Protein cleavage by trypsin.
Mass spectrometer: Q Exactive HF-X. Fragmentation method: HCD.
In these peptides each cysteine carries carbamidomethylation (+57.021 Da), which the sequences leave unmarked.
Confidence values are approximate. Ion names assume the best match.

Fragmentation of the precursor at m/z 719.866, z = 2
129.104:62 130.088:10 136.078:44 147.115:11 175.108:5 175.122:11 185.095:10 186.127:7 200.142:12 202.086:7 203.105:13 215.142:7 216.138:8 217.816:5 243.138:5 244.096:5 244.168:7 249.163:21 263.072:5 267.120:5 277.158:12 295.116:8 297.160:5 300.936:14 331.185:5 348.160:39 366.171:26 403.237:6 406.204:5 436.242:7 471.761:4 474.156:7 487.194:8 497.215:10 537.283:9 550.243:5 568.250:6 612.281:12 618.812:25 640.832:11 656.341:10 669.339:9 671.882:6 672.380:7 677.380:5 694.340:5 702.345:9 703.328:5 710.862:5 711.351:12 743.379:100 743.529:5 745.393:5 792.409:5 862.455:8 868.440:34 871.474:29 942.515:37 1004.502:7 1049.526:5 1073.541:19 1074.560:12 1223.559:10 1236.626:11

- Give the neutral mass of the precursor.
  Take the m/z, subtract 1.00728, multiply what remains by 2, and you get 1437.717 Da.

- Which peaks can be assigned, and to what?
  175.122 is y1, 403.237 is y3, 743.379 is y6, 871.474 is y7, 436.242 is y7++, 942.515 is y8, 471.761 is y8++, 537.283 is y9++, 1236.626 is y10, 618.812 is y10++, 669.339 is y11++, 203.105 is b2, 366.171 is b3, 497.215 is b4, 568.250 is b5, 185.095 is b2-H2O, 348.160 is b3-H2O, 550.243 is b5-H2O, 175.108 is a2, 710.862 is precursor-H2O++, 711.351 is precursor-NH3++, 200.142 is internal AK, 244.096 is internal NE, 267.120 is internal YM-CO, 295.116 is internal YM, 331.185 is internal MAK, 136.078 is immonium Y

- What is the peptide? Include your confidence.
  TTYMAKPNEVER
Match probability: 99%

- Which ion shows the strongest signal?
  m/z 743.379: y6, the last 6 residues (PNEVER), charge 1+.